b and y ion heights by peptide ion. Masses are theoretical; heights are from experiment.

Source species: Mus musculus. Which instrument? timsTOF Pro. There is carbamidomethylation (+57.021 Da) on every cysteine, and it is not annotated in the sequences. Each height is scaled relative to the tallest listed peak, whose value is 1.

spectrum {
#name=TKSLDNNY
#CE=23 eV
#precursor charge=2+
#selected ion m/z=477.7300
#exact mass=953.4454
MZ	height	Ion
317.18	0.266	b_3
410.17	0.343	y_3
430.27	0.294	b_4
525.19	0.203	y_4
545.29	0.392	b_5
659.34	0.371	b_6
725.31	0.497	y_6
773.38	1.000	b_7
}

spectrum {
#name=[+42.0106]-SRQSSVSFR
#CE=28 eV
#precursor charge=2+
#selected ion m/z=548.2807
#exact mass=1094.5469
MZ	height	Ion
409.22	0.942	y_3
414.21	0.319	b_3
508.29	1.000	y_4
588.27	0.985	b_5
595.32	0.928	y_5
682.35	0.841	y_6
687.34	0.841	b_6
774.37	0.971	b_7
810.41	0.681	y_7
921.44	0.130	b_8
}

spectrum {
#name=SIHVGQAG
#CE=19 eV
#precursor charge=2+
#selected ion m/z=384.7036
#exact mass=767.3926
MZ	height	Ion
338.18	1.000	b_3
437.25	0.461	b_4
494.27	0.122	b_5
568.28	0.096	y_6
622.33	0.530	b_6
693.37	0.583	b_7
}